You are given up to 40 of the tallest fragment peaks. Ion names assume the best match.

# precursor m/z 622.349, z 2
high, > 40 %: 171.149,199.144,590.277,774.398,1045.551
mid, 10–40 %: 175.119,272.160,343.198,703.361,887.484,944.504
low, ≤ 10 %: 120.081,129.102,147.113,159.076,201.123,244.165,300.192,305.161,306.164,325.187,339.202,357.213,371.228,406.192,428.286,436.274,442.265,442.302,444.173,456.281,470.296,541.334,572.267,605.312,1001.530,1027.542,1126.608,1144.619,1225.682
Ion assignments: 147.11 y1; 406.19 y4; 590.28 y6; 703.36 y7; 774.40 y8; 887.48 y9; 944.50 y10; 1045.55 y11; 1144.62 y12; 199.14 b2; 300.19 b3; 357.21 b4; 470.30 b5; 541.33 b6; 129.10 y1-H2O; 572.27 y6-H2O; 1027.54 y11-H2O; 1126.61 y12-H2O; 339.20 b4-H2O; 171.15 a2; 442.30 a5; 159.08 int TG; 201.12 int VT; 272.16 int TGI; 343.20 int TGIA; 371.23 int VTGI; 444.17 int PSGSD
Peptide candidates:
  VVTGIALPSGSDK | very strong
Calculated monoisotopic mass: 1242.6820 Da; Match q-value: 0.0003; Measured neutral mass: 1242.683 Da

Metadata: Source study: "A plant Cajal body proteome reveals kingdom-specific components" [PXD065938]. Origin (species): Nicotiana benthamiana. Recorded for this sample: material: leaf nuclear fractions and isolated Cajal bodies; extract: fluorescence-activated sorted nuclei and particles, crosslink reversed; method: label-free, Orbitrap Exploris 480, top20 HCD; pooled peak list. The protease used was trypsin. Charge deconvolution was applied to those fragments whose charge was readable.